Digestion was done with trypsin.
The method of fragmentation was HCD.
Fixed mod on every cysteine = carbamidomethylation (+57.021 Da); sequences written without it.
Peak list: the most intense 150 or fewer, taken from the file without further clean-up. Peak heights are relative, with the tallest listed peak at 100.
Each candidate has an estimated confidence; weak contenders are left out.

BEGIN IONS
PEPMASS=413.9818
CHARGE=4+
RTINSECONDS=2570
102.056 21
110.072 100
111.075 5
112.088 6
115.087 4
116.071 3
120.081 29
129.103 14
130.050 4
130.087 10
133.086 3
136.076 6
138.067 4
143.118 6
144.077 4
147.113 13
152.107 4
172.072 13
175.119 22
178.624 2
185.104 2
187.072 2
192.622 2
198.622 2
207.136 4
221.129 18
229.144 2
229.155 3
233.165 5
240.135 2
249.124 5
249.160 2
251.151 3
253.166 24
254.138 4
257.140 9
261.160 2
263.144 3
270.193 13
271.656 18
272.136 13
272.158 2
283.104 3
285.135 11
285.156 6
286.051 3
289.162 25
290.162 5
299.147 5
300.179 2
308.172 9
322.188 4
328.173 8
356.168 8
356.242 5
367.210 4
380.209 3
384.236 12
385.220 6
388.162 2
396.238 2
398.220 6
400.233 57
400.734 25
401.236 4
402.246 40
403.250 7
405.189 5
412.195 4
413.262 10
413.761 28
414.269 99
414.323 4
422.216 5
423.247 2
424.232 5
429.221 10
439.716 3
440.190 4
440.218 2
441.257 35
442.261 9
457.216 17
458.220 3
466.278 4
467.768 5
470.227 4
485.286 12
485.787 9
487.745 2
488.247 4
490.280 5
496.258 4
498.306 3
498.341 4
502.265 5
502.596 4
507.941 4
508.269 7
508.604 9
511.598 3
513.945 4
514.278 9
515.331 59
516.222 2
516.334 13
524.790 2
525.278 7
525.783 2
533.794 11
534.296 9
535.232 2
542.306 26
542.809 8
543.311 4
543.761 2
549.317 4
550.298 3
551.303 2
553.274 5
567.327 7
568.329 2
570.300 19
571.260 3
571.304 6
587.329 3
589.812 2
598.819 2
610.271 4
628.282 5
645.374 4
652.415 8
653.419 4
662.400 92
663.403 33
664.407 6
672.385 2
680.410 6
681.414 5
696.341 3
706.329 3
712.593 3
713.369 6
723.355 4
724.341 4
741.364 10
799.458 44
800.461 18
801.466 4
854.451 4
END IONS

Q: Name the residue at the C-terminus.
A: Arginine, symbol R.

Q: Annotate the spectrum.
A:
175.119	y1
289.162	y2
402.246	y3
515.331	y4
662.400	y5
799.458	y6
400.233	y6^2
485.286	y8^2
542.306	y9^2
513.945	y13^3
270.193	b2
384.236	b3
192.622	b3^2
441.257	b4
570.300	b5
741.364	b7
854.451	b8
496.258	b9^2
272.136	y2-NH3
385.220	y3-NH3
498.306	y4-NH3
645.374	y5-NH3
533.794	y9-NH3^2
253.166	b2-NH3
367.210	b3-NH3
423.247	b4-H2O
424.232	b4-NH3
553.274	b5-NH3
723.355	b7-H2O
724.341	b7-NH3
487.745	b9-NH3^2
356.242	a3
413.262	a4
713.369	a7
144.077	int NG-CO
172.072	int NG
187.072	int GE
233.165	int FL-CO
251.151	int IH
257.140	int HF-CO
261.160	int FL
285.135	int HF
285.156	int NGI
308.172	int GIH
328.173	int RNG
398.220	int IHF
422.216	int NGIH
457.216	int RNGE
102.056	imm(E)
110.072	imm(H)
112.088	imm(R-NH3)
120.081	imm(F)
111.075	imm(H) iso1
400.734	y6^2 iso1
401.236	y6^2 iso2
403.250	y3 iso1
442.261	b4 iso1
458.220	int RNGE iso1
485.787	y8^2 iso1
516.334	y4 iso1
534.296	y9-NH3^2 iso1
542.809	y9^2 iso1
543.311	y9^2 iso2
571.304	b5 iso1
663.403	y5 iso1
664.407	y5 iso2
800.461	y6 iso1
801.466	y6 iso2

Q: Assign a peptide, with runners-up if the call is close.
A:
1. IRNGENGIHFLLNR (0.99)